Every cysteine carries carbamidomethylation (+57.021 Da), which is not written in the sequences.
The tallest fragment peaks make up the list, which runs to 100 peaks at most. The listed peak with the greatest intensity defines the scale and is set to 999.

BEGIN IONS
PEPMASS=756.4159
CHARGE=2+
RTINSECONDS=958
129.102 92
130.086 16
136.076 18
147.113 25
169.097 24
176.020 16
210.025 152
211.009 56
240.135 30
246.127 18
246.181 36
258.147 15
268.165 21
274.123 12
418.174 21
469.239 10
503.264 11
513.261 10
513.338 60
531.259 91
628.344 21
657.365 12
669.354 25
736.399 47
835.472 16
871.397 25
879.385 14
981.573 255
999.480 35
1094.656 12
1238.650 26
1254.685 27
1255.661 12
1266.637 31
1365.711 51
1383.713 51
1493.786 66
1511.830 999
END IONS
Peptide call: KECLPNEKPAVVK
How sure: confident, 99%
Runners-up: nothing close
Mods: only the fixed ones | Elemental formula: C66H114N18O20S | Monoisotopic mass: 1510.8177 Da | Matched intensity: 79% | Source protein: Ribosomal protein S19, putative (ACA1_067910, L8HD98) | Taxon: Acanthamoeba castellanii | Precursor neutral mass: 1510.817 Da
Labelled peaks: 147.113 [y1], 246.181 [y2], 513.338 [y5], 981.573 [y9], 1094.656 [y10], 1254.685 [y11], 1383.713 [y12], 258.147 [b2], 418.174 [b3], 531.259 [b4], 871.397 [b7], 999.480 [b8], 1266.637 [b11], 1365.711 [b12], 129.102 [y1-H2O], 130.086 [y1-NH3], 240.135 [b2-H2O], 503.264 [a4], 1238.650 [a11], 1511.830 [parent], 268.165 [int(PAV)], 469.239 [int(PNEK)]

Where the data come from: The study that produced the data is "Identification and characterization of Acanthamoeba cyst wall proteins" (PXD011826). Source organism: Acanthamoeba castellanii str. Neff. Proteomic identification of cyst wall proteins of Acanthamoeba castellanii from purified mature cyst walls. Biological replicates were digested in solution or in gel with trypsin or chymotrypsin and analysed by LC-MS/MS to identify lectin families. Recorded for this sample: strain: Neff; material: purified mature cyst walls. The proteins had been digested by trypsin.